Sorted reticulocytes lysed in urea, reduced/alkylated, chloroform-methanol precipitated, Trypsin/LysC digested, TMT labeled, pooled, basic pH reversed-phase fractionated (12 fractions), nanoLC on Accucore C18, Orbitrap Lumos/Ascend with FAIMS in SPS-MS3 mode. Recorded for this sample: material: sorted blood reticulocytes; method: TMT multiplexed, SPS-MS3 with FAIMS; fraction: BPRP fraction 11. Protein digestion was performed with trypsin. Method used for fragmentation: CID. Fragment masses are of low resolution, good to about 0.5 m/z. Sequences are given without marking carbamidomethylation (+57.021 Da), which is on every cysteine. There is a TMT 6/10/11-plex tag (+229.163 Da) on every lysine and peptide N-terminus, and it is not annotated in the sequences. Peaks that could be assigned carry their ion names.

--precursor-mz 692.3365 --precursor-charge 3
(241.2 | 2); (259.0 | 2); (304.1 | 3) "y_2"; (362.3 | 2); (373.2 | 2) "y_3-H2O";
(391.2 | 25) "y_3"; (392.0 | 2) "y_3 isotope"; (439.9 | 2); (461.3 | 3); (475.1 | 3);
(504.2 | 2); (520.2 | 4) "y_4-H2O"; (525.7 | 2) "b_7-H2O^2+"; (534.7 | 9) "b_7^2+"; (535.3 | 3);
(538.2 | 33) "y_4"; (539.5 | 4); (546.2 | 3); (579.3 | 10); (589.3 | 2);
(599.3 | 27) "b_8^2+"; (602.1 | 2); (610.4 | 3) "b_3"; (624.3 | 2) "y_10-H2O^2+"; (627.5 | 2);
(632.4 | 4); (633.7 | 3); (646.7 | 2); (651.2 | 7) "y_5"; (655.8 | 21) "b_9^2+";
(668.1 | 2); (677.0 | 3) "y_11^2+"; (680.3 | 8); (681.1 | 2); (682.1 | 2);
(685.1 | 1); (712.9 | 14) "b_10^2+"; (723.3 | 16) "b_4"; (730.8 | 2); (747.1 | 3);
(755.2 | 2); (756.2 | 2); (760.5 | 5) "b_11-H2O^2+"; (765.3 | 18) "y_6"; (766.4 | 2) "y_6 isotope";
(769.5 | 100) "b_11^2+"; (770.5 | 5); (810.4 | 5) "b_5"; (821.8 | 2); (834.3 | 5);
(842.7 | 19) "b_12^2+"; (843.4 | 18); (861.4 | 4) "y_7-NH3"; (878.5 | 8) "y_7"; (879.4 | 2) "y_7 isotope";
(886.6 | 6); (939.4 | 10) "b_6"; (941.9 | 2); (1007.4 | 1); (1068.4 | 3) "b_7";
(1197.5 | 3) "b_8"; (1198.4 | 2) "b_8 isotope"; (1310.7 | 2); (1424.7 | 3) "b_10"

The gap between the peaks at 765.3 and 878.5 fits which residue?
Difference 113.2, in line with leucine or isoleucine (L/I) (residue mass 113.1).

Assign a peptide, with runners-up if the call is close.
GCYLSEEELNIFSER (99%)

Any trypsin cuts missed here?
Missed sites: 0.

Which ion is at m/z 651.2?
The peak at m/z 651.2 comes from y_5, that is, the last 5 residues (IFSER), charge 1+.

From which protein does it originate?
Guanine deaminase (Gda, Q9R111, Mus musculus), residues 280 to 294.